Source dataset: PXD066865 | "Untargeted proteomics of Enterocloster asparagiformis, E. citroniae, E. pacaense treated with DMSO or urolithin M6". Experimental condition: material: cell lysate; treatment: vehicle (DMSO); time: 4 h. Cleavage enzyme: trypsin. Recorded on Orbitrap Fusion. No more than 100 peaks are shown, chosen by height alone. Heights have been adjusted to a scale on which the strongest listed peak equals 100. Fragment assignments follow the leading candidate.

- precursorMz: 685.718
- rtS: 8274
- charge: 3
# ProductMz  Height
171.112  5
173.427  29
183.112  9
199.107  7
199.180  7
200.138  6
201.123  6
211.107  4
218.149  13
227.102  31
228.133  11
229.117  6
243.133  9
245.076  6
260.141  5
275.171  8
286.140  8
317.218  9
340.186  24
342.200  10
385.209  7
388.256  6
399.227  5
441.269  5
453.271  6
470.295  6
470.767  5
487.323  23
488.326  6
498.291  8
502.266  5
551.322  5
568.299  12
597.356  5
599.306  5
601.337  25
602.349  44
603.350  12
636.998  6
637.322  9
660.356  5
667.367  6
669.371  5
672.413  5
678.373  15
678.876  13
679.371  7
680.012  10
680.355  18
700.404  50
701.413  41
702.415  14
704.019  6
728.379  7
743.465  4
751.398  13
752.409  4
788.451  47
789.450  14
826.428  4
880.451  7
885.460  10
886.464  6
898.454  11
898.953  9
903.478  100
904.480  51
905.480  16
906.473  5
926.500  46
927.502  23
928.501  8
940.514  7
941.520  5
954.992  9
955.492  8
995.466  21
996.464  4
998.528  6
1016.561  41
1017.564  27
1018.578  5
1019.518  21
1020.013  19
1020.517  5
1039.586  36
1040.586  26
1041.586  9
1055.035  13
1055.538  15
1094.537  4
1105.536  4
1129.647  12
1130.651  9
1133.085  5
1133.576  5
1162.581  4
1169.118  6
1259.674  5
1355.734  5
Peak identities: y2 (218.15); y3 (317.22); y5 (487.32); y6 (602.35); y8 (788.45); y9 (903.48); y10 (1016.56); y11 (1129.65); y13 (1355.73); y13^2 (678.37); b2 (260.14); b4 (502.27); b5 (601.34); b6 (700.40); b7^2 (399.23); b8 (926.50); b9 (1039.59); y2-H2O (200.14); y2-NH3 (201.12); y5-NH3 (470.30); y9-H2O (885.46); y13-H2O^2 (669.37); a6 (672.41); int(GL) (171.11); int(PE-CO) (199.11); int(PE) (227.10); int(ID) (229.12); int(EL) (243.13); int(DGL) (286.14); int(PEI) (340.19); int(ELV) (342.20); int(VDGL) (385.21); int(ELVV) (441.27); int(PEII) (453.27); int(PEIID) (568.30); y5 M+1 (488.33); y6 M+1 (603.35); y13^2 M+1 (678.88); b6 M+1 (701.41); b6 M+2 (702.42); y8 M+1 (789.45); y9-H2O M+1 (886.46); y9 M+1 (904.48); y9 M+2 (905.48); b8 M+1 (927.50); b8 M+2 (928.50); y10 M+1 (1017.56); b9 M+1 (1040.59); b9 M+2 (1041.59); y11 M+1 (1130.65)
Assignment: MKELVVPEIIDSVDGLVAK (confident)
Formula: C92H159N21O29S | Intensity explained: 69% | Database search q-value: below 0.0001 | Species: [Clostridium] asparagiforme | Precursor neutral mass: 2054.132 Da | Stretches of unproven order: M1-K2, E3-L4, S12-V13, G15-L16, A18-K19